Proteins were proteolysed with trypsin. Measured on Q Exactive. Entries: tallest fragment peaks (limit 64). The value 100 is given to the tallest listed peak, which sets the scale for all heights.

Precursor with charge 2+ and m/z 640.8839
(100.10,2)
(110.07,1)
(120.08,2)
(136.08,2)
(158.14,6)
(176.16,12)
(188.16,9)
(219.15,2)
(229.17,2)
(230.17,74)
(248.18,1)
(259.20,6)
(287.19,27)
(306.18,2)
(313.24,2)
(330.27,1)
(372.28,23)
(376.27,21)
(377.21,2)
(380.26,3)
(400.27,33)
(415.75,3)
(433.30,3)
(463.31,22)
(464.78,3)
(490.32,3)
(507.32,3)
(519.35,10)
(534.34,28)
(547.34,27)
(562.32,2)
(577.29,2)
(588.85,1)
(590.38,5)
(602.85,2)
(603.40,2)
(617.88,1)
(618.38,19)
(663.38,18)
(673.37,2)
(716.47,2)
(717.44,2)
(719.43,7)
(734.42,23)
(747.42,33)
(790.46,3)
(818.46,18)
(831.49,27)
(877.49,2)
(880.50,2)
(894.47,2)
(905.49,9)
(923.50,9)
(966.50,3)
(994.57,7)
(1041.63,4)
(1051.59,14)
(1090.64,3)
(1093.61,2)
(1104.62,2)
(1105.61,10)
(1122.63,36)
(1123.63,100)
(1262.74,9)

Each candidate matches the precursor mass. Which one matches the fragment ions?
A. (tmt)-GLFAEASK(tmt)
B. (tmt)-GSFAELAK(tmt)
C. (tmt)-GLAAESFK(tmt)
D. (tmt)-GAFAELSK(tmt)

Answer: A ((tmt)-GLFAEASK(tmt)). Matched b and y fragment ions: 13 for A, 4 for B, 5 for C and 6 for D.

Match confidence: 99%
Assigned peaks: 376.27: y1, 463.31: y2, 534.34: y3, 663.38: y4, 734.42: y5, 994.57: y7, 287.19: b1, 400.27: b2, 547.34: b3, 618.38: b4, 747.42: b5, 818.46: b6, 905.49: b7, 259.20: a1, 372.28: a2, 519.35: a3, 590.38: a4, 719.43: a5, 790.46: a6, 877.49: a7, 120.08: F immonium, 230.17: cleaved tag